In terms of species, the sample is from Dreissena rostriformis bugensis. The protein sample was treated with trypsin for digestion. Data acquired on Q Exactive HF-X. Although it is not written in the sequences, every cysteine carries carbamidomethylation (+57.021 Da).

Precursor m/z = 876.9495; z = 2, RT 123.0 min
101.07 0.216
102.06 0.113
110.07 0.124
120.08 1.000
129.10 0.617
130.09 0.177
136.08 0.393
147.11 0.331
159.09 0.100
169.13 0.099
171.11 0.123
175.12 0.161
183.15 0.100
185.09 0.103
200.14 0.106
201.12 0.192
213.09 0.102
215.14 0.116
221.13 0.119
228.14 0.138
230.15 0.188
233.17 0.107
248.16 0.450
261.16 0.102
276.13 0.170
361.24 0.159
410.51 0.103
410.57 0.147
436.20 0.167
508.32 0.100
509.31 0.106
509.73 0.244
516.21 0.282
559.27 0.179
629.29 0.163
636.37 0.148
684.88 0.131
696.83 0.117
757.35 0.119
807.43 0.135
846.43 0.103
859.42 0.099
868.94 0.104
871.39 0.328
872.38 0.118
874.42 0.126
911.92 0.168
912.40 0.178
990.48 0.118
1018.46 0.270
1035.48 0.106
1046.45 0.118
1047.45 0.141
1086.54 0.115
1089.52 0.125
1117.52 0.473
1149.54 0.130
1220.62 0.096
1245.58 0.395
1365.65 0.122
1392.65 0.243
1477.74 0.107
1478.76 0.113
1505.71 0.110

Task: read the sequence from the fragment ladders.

Precursor at m/z 876.9495 and 2+, hence neutral mass 1751.884 Da.

We read the y series from the C-terminus, starting from water plus a proton (19.018):
y1 147.11: +128.09 = K
y2 248.16: +101.05 = T
y3 361.24: +113.08 = L/I
y4 508.32: +147.08 = F
y5 636.37: +128.05 = Q
The last y ion falls 1116.52 short of MH+, which corresponds to residues left unassigned

The b series is read from the N-terminus and starts from a proton (1.007):
b(n) 516.21: +515.20 = residues left unassigned
b(n) 629.29: +113.08 = L/I
b(n) 757.35: +128.06 = Q
b(n) 871.39: +114.04 = N
b(n) 1018.46: +147.07 = F
b(n) 1117.52: +99.06 = V
b(n) 1245.58: +128.06 = Q
b(n) 1392.65: +147.07 = F
From the end of the b ladder to the whole peptide (MH+, less water): 342.23 = residues left unassigned

Partial sequence: (515.20 Da)LQNFVQFLTK. L = Leu or Ile.

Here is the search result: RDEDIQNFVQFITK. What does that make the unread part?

The gap of 515.20 is RDED, calculated 515.198.
Whole peptide: calculated 1751.884 Da, measured 1751.884.

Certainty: high
Peak identities: {"imm Q": 101.07, "imm E": 102.06, "imm F": 120.08, "y1-H2O": 129.10, "y1-NH3": 130.09, "y1": 147.11, "int VQ-CO": 200.14, "int IT": 215.14, "int VQ": 228.14, "y2-H2O": 230.15, "int FI-CO": 233.17, "y2": 248.16, "int FI": 261.16, "int QF": 276.13, "y3": 361.24, "b7++": 436.20, "y4": 508.32, "b8++": 509.73, "b4": 516.21, "b9++": 559.27, "b5": 629.29, "y5": 636.37, "b11++": 696.83, "b6": 757.35, "b7": 871.39, "b8": 1018.46, "b9": 1117.52, "b10": 1245.58, "b11": 1392.65, "a12": 1477.74, "b12": 1505.71}